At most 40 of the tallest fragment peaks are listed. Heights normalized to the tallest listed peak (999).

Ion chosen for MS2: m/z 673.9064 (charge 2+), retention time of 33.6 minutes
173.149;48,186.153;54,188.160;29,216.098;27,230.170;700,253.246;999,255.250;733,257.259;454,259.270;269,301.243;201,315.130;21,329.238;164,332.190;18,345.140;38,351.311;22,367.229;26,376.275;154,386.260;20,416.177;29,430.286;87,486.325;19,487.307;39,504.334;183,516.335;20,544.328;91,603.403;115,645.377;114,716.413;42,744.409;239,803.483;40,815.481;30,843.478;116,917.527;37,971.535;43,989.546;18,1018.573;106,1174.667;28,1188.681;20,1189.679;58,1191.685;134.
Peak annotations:
| m/z | ion |
|---|---|
| 230.170 | intact tag |
| 744.409 | b5 |
| 301.243 | a1 |
| 504.334 | y2 |
| 329.238 | b1 |
| 376.275 | y1 |
| 843.478 | b6 |
| 603.403 | y3 |
| 1018.573 | y7 |
| 544.328 | b3 |
| 430.286 | b2 |
| 971.535 | b7 |
| 716.413 | a5 |
| 803.483 | y5 |
| 487.307 | y2-NH3 |
| 345.140 | int. TNE |
| 917.527 | y6 |
| 815.481 | a6 |
| 416.177 | int. TNEA |
| 315.130 | int. NEA |
| 516.335 | a3 |
| 486.325 | y2-H2O |
Sequence: (+229.16)-VTNEAVQK(+229.16)
Estimated confidence: firm, 99%
Chemical formula: C53[13C]8H105N13[15N]2O18
Theoretical neutral mass: 1345.7971 Da
Share of listed intensity explained: 45%
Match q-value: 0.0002

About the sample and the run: Sampled organism(s): Lathyrus oleraceus subsp. oleraceus. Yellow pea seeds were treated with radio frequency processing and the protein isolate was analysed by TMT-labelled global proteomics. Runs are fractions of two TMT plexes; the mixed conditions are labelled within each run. Experimental condition: material: seed protein isolate. Digestion: trypsin. For these measurements the instrument was Q Exactive.